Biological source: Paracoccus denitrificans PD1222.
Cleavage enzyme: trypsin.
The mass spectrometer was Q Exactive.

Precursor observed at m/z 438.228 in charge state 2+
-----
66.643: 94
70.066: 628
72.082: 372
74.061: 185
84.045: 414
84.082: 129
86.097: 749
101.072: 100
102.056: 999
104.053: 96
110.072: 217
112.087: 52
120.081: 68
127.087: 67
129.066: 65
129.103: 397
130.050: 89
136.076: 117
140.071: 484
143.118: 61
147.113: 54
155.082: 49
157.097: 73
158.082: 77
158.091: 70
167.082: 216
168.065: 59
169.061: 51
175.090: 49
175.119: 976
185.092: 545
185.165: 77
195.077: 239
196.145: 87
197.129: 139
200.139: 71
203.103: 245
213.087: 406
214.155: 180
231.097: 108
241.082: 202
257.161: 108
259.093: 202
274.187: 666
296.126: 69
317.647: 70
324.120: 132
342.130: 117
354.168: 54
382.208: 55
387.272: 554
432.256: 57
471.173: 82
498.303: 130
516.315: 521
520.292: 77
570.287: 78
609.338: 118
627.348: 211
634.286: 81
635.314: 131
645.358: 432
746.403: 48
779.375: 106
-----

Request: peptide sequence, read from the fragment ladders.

With m/z 438.228 and charge 2+, the precursor has a neutral mass of 874.441 Da.

y series, read from the C-terminus, beginning at water plus a proton (19.018):
y1 175.119: +156.101 = R
y2 274.187: +99.068 = V
y3 387.272: +113.085 = L/I
y4 516.315: +129.043 = E
y5 645.358: +129.043 = E
y6 746.403: +101.045 = T
MH+ exceeds the last y ion by 129.05, corresponding to E

The assignment is ETEELVR, and calculation gives its mass as 874.440 Da. The steps do not tell L from I, so the letters chosen there are not shown by the ladders.

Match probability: 0.99
What each peak is: [(72.082, "immonium V"), (74.061, "immonium T"), (84.045, "immonium E-18"), (86.097, "immonium L/I"), (102.056, "a1"), (112.087, "immonium R-17"), (158.091, "y1-17"), (175.119, "y1"), (203.103, "a2"), (213.087, "b2-18"), (231.097, "b2"), (241.082, "int(EE-18)"), (257.161, "y2-17"), (259.093, "int(EE)"), (274.187, "y2"), (342.130, "b3-18"), (387.272, "y3"), (471.173, "b4-18"), (498.303, "y4-18"), (516.315, "y4"), (627.348, "y5-18"), (645.358, "y5"), (746.403, "y6")]